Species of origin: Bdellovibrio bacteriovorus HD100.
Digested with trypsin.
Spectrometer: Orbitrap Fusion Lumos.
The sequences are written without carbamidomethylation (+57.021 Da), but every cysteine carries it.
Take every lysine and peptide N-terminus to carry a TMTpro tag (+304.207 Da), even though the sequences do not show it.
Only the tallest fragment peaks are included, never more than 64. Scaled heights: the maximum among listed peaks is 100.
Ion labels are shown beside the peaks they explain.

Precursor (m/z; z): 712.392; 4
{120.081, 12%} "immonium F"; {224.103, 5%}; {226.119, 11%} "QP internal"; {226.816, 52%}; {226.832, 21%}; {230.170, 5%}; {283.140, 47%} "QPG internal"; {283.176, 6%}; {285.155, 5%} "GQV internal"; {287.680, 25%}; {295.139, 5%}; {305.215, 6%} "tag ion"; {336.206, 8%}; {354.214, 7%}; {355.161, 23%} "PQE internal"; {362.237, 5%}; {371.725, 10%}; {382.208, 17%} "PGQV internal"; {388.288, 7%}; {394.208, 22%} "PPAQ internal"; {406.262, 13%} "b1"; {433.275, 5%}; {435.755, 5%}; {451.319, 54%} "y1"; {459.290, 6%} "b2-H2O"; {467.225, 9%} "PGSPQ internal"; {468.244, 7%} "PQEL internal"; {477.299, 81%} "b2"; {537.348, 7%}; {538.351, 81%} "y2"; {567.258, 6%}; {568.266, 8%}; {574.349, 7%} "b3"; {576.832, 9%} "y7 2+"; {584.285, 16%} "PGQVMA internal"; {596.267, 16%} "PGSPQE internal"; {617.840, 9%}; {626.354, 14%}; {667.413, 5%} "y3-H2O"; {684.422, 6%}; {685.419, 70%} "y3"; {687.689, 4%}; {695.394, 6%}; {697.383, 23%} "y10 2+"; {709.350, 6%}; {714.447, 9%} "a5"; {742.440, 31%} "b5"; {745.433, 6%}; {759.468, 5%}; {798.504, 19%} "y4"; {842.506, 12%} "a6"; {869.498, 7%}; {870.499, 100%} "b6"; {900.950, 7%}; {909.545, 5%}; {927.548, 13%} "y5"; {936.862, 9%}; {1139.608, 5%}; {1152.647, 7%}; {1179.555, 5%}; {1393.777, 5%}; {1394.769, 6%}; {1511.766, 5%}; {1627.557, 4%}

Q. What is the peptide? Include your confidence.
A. TAPPAQPGQVMAPGSPQELFSK
Confidence: very strong, 99%

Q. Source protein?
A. FHA domain-containing protein (Bd0474, Q6MQJ2), residues 343 to 364.

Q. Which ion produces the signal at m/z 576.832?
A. That's y7 2+ at m/z 576.832, in other words the last 7 residues (PQELFSK), charge 2+.